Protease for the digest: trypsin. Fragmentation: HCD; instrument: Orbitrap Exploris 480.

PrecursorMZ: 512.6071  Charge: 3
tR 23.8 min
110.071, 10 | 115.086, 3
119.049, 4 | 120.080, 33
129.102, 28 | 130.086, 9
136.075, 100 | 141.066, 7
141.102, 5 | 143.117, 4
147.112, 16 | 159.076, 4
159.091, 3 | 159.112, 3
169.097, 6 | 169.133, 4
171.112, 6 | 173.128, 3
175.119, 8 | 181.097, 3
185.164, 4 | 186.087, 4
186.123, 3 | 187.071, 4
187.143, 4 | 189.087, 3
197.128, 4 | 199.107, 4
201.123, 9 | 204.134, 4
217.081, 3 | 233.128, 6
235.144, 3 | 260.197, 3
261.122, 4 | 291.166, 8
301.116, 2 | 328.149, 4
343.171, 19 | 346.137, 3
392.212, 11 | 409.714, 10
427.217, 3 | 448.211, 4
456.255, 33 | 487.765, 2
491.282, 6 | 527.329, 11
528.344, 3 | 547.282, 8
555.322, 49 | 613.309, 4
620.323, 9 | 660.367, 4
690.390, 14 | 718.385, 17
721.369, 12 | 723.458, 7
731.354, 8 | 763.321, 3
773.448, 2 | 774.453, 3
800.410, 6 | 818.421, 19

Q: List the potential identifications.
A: RADIVYPTEVTSGK
P(correct): 0.99
Also possible: none in contention

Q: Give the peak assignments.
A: 147.112 y1; 204.134 y2; 291.166 y3; 392.212 y4; 491.282 y5; 620.323 y6; 721.369 y7; 818.421 y8; 409.714 y8(2+); 343.171 b3; 456.255 b4; 555.322 b5; 718.385 b6; 129.102 y1-18; 130.086 y1-17; 186.123 y2-18; 800.410 y8-18; 527.329 a5; 690.390 a6; 159.076 int AD-28; 171.112 int PT-28; 173.128 int VT-28; 181.097 int PT-18; 187.071 int AD; 189.087 int TS; 199.107 int PT; 201.123 int VT; 233.128 int YP-28; 261.122 int YP; 328.149 int PTE; 427.217 int PTEV; 136.075 imm(Y)

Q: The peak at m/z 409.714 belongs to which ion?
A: The ion y8(2+) accounts for m/z 409.714: the last 8 residues (PTEVTSGK), charge 2+.